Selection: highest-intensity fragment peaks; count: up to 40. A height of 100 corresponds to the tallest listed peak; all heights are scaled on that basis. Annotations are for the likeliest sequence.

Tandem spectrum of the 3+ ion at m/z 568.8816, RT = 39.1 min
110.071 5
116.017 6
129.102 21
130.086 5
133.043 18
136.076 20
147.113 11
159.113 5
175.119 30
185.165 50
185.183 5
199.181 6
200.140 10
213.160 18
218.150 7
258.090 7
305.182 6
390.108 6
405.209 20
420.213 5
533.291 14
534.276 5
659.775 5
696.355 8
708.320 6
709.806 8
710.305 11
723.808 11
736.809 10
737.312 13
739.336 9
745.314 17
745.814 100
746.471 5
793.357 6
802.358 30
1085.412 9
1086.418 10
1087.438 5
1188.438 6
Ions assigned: y1 +K (147.113); y2 +A (218.150); y3 +S (305.182); y4 +D (420.213); y5 +L (533.291); y6 +Y (696.355); b3 +DNC(cam) (390.108); y1-H2O (129.102); y1-NH3 (130.086); y2-H2O (200.140); immonium C(cam) (133.043); immonium Y (136.076)
ID: DNC(cam)PC(cam)SDC(cam)YLDSAK [0.99]
Modifications: carbamidomethylation on C3, carbamidomethylation on C5 and carbamidomethylation on C8; Theoretical neutral mass: 1703.6226 Da; Precursor mass error: +0.2 ppm; Protein match: Gamma-butyrobetaine dioxygenase (BBOX1, O75936); Observed mass: 1703.623 Da; Residues whose order the peaks leave open: D1-C3, P4-C8

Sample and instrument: Taxon: Homo sapiens. Experimental condition: material: urine; method: Orbitrap Exploris 480, FAIMS 3 compensation voltages, 180 min gradient. The protease here was trypsin. How were the ions fragmented? By HCD.